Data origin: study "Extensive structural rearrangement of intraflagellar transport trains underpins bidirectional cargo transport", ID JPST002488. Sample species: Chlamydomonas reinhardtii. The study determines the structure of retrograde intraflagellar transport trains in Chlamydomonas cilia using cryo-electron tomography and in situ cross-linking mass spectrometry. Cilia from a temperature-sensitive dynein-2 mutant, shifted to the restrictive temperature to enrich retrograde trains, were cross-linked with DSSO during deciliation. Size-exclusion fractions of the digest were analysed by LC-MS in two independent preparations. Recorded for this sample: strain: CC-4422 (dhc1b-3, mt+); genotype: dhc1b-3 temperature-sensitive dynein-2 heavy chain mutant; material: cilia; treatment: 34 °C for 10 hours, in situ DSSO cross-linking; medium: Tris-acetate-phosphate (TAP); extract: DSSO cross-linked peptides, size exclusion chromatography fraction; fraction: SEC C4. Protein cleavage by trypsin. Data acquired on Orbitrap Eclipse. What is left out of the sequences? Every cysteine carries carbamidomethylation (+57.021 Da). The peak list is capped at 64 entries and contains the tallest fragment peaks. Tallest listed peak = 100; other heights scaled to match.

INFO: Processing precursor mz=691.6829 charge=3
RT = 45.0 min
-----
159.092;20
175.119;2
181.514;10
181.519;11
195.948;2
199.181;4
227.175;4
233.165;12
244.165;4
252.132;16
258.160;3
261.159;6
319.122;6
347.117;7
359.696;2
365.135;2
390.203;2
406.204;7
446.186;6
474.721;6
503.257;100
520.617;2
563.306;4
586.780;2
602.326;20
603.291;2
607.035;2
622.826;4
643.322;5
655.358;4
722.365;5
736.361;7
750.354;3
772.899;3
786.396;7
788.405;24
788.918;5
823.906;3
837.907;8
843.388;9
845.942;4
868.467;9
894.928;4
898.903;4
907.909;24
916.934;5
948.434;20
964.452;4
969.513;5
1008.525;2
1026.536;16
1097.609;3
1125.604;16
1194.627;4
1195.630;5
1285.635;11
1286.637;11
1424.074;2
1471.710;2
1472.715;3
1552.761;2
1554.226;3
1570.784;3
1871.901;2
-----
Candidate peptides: {"ILYGHAGGVTGVCWVPGSSR": "almost certain"}
Molecular formula: C92H141N27O26S
Calculated monoisotopic mass: 2072.0262 Da
Share of listed intensity explained: 67%
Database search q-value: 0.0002
Assigned peaks: y5 at 503.26, y7 at 788.41, y8 at 948.43, immonium W at 159.09, y6 at 602.33, b12 at 1125.60, b11 at 1026.54, y5²⁺ at 252.13, y12-H2O at 1286.64, b13 at 1285.64, b9 at 868.47, y4 at 406.20, b14²⁺ at 736.36, int CW at 347.12, y8²⁺ at 474.72, int CW-CO at 319.12, int VCW at 446.19, b13²⁺ at 643.32, b10 at 969.51, b6 at 655.36, b12²⁺ at 563.31, a2 at 199.18, b2 at 227.18, b15 at 1570.78, b14 isotope at 1472.72, a12 at 1097.61, y11²⁺ at 603.29, y1 at 175.12, b14 at 1471.71, b11-H2O at 1008.53, b15-H2O at 1552.76